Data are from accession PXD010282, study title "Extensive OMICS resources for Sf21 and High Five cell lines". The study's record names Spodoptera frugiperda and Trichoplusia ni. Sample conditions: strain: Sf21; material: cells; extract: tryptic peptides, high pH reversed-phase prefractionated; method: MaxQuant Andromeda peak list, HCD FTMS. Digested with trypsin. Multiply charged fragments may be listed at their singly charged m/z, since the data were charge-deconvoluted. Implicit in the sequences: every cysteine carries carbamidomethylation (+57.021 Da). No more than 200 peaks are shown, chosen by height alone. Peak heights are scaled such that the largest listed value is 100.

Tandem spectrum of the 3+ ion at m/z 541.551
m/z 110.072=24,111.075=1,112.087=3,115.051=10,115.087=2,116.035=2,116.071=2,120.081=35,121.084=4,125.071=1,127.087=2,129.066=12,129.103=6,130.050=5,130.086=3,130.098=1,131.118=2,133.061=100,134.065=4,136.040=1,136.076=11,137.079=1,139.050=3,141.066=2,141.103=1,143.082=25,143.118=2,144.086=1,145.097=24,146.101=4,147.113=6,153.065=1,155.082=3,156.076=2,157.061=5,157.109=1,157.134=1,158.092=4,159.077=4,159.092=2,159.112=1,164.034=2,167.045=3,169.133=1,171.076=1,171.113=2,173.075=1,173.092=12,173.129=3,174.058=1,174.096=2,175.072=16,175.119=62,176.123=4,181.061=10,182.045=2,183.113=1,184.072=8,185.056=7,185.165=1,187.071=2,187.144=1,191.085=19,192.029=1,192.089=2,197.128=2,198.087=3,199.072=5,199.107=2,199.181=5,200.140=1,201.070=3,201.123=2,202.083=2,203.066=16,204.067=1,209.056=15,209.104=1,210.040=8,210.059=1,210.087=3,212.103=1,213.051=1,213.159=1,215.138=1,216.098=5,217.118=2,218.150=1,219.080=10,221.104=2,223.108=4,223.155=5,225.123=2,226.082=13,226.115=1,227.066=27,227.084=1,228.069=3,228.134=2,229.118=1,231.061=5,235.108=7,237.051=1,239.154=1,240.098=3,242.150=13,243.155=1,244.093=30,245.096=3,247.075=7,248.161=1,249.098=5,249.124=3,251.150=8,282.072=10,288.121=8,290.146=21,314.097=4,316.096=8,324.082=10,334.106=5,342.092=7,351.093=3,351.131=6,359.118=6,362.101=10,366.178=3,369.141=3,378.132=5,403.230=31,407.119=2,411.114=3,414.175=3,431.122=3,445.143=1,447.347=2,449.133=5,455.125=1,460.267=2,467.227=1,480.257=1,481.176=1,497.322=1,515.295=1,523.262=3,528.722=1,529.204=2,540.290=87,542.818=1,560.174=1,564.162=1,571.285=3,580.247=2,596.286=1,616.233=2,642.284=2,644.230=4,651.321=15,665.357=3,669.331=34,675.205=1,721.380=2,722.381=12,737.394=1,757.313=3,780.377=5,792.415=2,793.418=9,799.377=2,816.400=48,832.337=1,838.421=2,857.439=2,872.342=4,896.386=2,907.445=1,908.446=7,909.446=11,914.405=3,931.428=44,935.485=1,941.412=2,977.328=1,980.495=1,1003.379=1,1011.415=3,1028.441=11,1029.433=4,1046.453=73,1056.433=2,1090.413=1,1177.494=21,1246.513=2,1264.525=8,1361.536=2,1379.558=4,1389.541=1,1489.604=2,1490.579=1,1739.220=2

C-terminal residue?
It is arginine (R).

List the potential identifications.
DQDSMDDFEHLDR [99%]

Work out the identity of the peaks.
{"175.119": "y1 +R", "290.146": "y2 +D", "403.230": "y3 +L", "669.331": "y5 +EH", "816.400": "y6 +F", "931.428": "y7 +D", "1046.453": "y8 +D", "1177.494": "y9 +M", "1264.525": "y10 +S", "1379.558": "y11 +D", "244.093": "b2 +DQ", "359.118": "b3 +D", "157.109": "y1-H2O", "158.092": "y1-NH3", "523.262": "y4-NH3", "651.321": "y5-H2O", "799.377": "y6-NH3", "914.405": "y7-NH3", "1028.441": "y8-H2O", "580.247": "y9-H2O^2+", "1246.513": "y10-H2O", "1361.536": "y11-H2O", "1489.604": "y12-H2O", "1490.579": "y12-NH3", "226.082": "b2-H2O", "227.066": "b2-NH3", "342.092": "b3-NH3", "216.098": "a2", "175.072": "DS-CO internal", "185.056": "DS-H2O internal", "191.085": "SM-CO internal", "201.070": "SM-H2O internal", "201.123": "LD-CO internal", "203.066": "DS internal", "219.080": "SM internal", "223.155": "HL-CO internal", "229.118": "LD internal", "231.061": "DD internal", "247.075": "MD internal", "251.150": "HL internal", "316.096": "DSM-H2O internal", "334.106": "DSM internal", "362.101": "MDD internal", "366.178": "HLD internal", "378.132": "DDF internal", "414.175": "FEH internal", "449.133": "DSMD internal", "529.204": "DFEH internal", "110.072": "H immonium", "112.087": "R-NH3 immonium", "120.081": "F immonium", "111.075": "H immonium isotope", "121.084": "F immonium isotope", "176.123": "y1 isotope", "192.089": "SM-CO internal isotope", "204.067": "DS internal isotope", "227.084": "b2-H2O isotope", "228.069": "b2-NH3 isotope", "245.096": "b2 isotope"}